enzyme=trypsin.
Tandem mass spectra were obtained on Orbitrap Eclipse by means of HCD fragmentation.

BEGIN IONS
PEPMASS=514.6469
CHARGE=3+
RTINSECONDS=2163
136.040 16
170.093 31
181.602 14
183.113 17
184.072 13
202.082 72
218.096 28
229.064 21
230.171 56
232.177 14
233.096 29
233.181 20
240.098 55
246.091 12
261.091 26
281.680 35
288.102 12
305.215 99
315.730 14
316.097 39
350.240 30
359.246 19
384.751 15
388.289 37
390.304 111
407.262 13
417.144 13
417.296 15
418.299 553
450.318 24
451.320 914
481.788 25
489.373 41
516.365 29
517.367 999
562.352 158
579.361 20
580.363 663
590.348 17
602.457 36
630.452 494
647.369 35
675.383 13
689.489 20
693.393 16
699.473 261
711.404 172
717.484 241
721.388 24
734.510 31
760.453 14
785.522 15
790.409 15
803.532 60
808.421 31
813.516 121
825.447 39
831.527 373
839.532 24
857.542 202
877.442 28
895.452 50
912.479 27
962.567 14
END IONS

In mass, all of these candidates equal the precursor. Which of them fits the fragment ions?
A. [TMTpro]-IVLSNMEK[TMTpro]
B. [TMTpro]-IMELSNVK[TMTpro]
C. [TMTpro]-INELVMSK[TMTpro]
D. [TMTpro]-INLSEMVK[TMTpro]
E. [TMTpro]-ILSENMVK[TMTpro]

Final answer: A, [TMTpro]-IVLSNMEK[TMTpro].

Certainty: near certain
Ions assigned:
517.37	b_2
451.32	y_1
580.36	y_2
418.30	b_1
630.45	b_3
831.53	b_5
699.47	b_4-H2O
717.48	b_4
711.40	y_3
562.35	y_2-H2O
813.52	b_5-H2O
390.30	a_1
305.22	whole tag
202.08	int. SN
803.53	a_5
895.45	y_5-NH3
489.37	a_2
825.45	y_4
602.46	a_3
281.68	y_2-H2O(2+)
808.42	y_4-NH3
233.10	int. ME-CO
218.10	int. NM-CO
912.48	y_5
261.09	int. ME
689.49	a_4
693.39	y_3-H2O
962.57	b_6
184.07	int. SN-H2O
246.09	int. NM